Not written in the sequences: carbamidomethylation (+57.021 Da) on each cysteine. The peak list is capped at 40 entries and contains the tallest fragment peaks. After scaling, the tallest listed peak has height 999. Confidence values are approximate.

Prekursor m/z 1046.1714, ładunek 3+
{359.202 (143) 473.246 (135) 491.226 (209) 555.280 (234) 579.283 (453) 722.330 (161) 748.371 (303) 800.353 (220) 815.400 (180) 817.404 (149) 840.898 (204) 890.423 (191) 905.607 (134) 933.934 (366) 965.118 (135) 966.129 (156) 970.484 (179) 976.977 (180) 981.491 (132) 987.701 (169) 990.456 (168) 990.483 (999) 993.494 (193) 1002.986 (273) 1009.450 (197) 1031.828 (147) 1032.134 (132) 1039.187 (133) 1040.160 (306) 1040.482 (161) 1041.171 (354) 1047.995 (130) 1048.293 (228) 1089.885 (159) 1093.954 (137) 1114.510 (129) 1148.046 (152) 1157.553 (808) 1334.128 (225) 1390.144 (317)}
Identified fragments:
b5-H2O+: 555.280
y13++: 579.283
y9+: 815.400
b14++: 840.898
y18++: 890.423
b15++: 933.934
b16++: 990.483
p-H2O+++: 1040.160
p-NH3+++: 1040.482
y13+: 1157.553
b26++: 1390.144
Putative peptide: DDKLTWNEELLHGEWIPGSTAGGSGQPNK (60%)
Measured neutral mass: 3135.492 Da

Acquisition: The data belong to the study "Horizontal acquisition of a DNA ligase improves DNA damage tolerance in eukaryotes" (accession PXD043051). Organism of origin: Adineta vaga. Conditions of this sample: material: whole animal soluble protein extract. Proteolytic enzyme: trypsin. Instrument | timsTOF Pro.